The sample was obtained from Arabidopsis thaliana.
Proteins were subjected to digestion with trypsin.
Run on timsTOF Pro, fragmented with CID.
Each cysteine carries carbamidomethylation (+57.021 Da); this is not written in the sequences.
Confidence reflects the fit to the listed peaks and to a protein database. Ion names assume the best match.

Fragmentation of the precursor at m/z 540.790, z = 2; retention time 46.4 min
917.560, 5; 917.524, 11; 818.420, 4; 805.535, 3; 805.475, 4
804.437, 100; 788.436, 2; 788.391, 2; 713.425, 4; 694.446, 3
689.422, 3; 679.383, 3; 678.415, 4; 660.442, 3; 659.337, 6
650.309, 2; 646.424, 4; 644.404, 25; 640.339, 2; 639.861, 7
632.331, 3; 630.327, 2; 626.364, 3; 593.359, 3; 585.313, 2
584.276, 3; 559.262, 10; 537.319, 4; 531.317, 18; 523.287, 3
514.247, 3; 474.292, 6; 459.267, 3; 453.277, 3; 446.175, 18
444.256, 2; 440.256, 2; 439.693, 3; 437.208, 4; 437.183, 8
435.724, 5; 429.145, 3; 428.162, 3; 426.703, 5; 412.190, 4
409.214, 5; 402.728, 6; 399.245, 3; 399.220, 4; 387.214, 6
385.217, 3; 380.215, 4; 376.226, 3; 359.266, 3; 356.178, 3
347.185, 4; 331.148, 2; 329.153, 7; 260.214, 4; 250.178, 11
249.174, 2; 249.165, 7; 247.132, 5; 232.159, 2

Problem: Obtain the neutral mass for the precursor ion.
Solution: 1079.565 Da, which is the difference m/z − 1.00728 multiplied by 2.

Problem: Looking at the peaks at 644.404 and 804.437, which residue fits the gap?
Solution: The interval measures 160.033 and matches cysteine (C) with carbamidomethylation, residue mass 160.031.

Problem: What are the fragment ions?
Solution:
ion	m/z
a2	249.165
int(CIG)	331.148
y3	359.266
y7^2	402.728
b3	437.183
int(CIGD)	446.175
y8^2	459.267
y4	474.292
y5	531.317
y6	644.404
y7	804.437
y8	917.524

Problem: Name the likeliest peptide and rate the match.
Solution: YICIGDLVK
Probability correct: 0.99

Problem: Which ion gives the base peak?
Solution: The peak at m/z 804.437 comes from y7, that is, the last 7 residues (CIGDLVK), charge 1+.

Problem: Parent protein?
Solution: Adenylate kinase isoenzyme 6 homolog (AAK6, Q9FJI1), residues 41 to 49 (not unique: other genes encoding it, 1).

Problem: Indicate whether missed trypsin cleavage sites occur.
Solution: No missed cleavages.

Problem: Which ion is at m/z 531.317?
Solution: Peak m/z 531.317 -> y5: the last 5 residues (GDLVK), charge 1+.